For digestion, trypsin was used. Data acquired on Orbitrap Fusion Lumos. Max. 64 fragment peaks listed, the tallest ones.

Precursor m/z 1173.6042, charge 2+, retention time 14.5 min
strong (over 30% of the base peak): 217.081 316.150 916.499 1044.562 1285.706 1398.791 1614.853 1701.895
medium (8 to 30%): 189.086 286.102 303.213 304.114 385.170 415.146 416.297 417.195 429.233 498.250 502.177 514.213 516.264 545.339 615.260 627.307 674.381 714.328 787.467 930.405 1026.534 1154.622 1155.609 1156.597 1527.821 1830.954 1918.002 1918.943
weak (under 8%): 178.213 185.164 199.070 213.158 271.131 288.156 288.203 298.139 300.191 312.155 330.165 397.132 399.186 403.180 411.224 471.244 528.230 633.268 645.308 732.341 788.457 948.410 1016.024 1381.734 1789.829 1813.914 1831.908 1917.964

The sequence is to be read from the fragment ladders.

Neutral mass 2345.194 Da (precursor m/z 1173.6042, 2+).

With water plus a proton (19.018) as the starting point, the y ladder from the C-terminus reads:
y2 303.213: +284.195 = a gap consistent with K + R
y3 416.297: +113.084 = L/I
y4 545.339: +129.042 = E
y5 674.381: +129.042 = E
y6 787.467: +113.086 = L/I
y7 916.499: +129.032 = E
y8 1044.562: +128.063 = Q
y10 1285.706: +241.144 = a gap consistent with L/I + Q
y11 1398.791: +113.085 = L/I
y12 1527.821: +129.030 = E
y13 1614.853: +87.032 = S
y14 1701.895: +87.042 = S
y15 1830.954: +129.059 = E
Remaining mass between the last y ion and MH+: 515.25 = a gap, not read here

b-ion series, N-terminus onward, starting at 1.007 (a proton):
b2 217.081: +216.074 = a gap consistent with D + T, or E + S
b3 316.150: +99.069 = V
b4 429.233: +113.083 = L/I
b5 516.264: +87.031 = S
b6 645.308: +129.044 = E
b7 732.341: +87.033 = S
b9 948.410: +216.069 = a gap consistent with D + T, or E + S

Reading, N- to C-terminus: (216.074 Da)VLSESSEL(241.144 Da)QELEEL(284.195 Da) (unresolved stretches are given as masses). L stands for leucine or isoleucine, which have the same mass.

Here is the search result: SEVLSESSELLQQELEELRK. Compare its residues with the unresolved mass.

216.074 Da is SE, whose residues add up to 216.075.
241.144 Da is LQ, whose residues add up to 241.143.
284.195 Da is RK, whose residues add up to 284.196.
The whole peptide comes to 2345.196 Da, against 2345.194 measured.

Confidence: high
Annotation: int. VL-CO at 185.164, a2 at 189.086, b2-H2O at 199.070, int. VL at 213.158, b2 at 217.081, int. SES-H2O at 286.102, a3 at 288.156, b3-H2O at 298.139, int. VLS at 300.191, y2 at 303.213, int. SES at 304.114, int. LSE-H2O at 312.155, b3 at 316.150, int. LSE at 330.165, b4-H2O at 411.224, y3 at 416.297, int. LSES at 417.195, b4 at 429.233, b5-H2O at 498.250, b5 at 516.264, y4 at 545.339, b6 at 645.308, y5 at 674.381, b7-H2O at 714.328, b7 at 732.341, y6 at 787.467, y7 at 916.499, b9-H2O at 930.405, b9 at 948.410, y17(2+) at 1016.024, y8 at 1044.562, y9-H2O at 1154.622, y9-NH3 at 1155.609, y10 at 1285.706, y11 at 1398.791, y12 at 1527.821, y13 at 1614.853, y14 at 1701.895, y15-NH3 at 1813.914, y15 at 1830.954, y16 at 1917.964